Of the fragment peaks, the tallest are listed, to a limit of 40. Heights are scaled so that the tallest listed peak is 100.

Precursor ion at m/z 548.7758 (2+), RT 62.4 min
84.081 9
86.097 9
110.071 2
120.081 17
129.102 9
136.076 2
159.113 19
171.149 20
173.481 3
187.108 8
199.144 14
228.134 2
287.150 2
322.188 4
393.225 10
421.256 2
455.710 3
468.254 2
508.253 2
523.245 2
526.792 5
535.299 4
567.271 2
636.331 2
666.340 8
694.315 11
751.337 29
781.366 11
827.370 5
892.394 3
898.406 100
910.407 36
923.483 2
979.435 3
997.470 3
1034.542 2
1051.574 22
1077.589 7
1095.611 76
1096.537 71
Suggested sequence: VVFGGEDFRA
Conf.: 99%
Mods: none
Monoisotopic mass: 1095.5349 Da
Precursor mass error: +1.9 ppm
Backbone bonds with an ion: 6 of 9
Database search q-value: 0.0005
From protein: Citramalyl-CoA lyase, mitochondrial (CLYBL, Q8N0X4)
Position in protein: 200-209
Protein's organism: Homo sapiens
Precursor neutral mass: 1095.537 Da
Interpreted peaks: 120.081 (Imm-F), 171.149 (a_2), 199.144 (b_2), 393.225 (y_3), 508.253 (y_4), 694.315 (y_6), 751.337 (y_7), 898.406 (y_8), 997.470 (y_9), 1096.537 (precursor)

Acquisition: The sample was taken from Homo sapiens. Conditions of this sample: run type: fraction series; strain: SK-N-MC expressing HLA-A*02:01; material: cells; health: Ewing sarcoma; treatment: untreated; extract: HLA class I peptides (bb7.2 immunoprecipitation); fraction: 1. Protease: none. The instrument in this experiment was Orbitrap Fusion.